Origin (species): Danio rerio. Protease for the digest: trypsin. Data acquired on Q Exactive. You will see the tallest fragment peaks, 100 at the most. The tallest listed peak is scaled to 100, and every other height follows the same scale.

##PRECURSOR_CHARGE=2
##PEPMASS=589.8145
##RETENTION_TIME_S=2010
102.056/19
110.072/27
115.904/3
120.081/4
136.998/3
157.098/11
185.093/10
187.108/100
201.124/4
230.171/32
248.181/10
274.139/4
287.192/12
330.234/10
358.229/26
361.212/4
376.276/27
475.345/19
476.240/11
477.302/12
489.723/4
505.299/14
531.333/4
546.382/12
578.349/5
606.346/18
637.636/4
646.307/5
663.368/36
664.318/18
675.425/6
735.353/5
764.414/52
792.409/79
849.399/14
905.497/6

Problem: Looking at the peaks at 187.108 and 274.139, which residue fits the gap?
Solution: The residue mass of serine (S) is 87.032, which matches the gap of 87.031.

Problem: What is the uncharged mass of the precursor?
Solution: By the relation M = (m/z − 1.00728) × 2, M is 1177.614 Da.

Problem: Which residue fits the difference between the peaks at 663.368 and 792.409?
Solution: The match is glutamate (E): gap 129.041, residue mass 129.043.

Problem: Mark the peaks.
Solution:
- y2 +PA, 187.108
- y3 +S, 274.139
- b1 +[TMT6plex]-G, 287.192
- b2 +A, 358.229
- b3 +F, 505.299
- b4 +T, 606.346
- b5 +G, 663.368
- b6 +E, 792.409
- b7 +I, 905.497
- a2, 330.234
- a3, 477.302
- a4, 578.349
- a6, 764.414
- SP-CO internal, 157.098
- SP internal, 185.093
- IS internal, 201.124
- E immonium, 102.056
- F immonium, 120.081
- tag ion, 230.171

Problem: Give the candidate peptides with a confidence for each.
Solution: [TMT6plex]-GAFTGEISPA, probability 99%

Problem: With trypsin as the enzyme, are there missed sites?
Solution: No site was missed.

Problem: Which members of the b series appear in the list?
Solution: b1, b2, b3, b4, b5, b6 and b7.

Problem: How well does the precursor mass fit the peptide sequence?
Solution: Error in ppm: -3.2 (calculated m/z 589.8164).

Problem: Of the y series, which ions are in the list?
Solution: y2 and y3.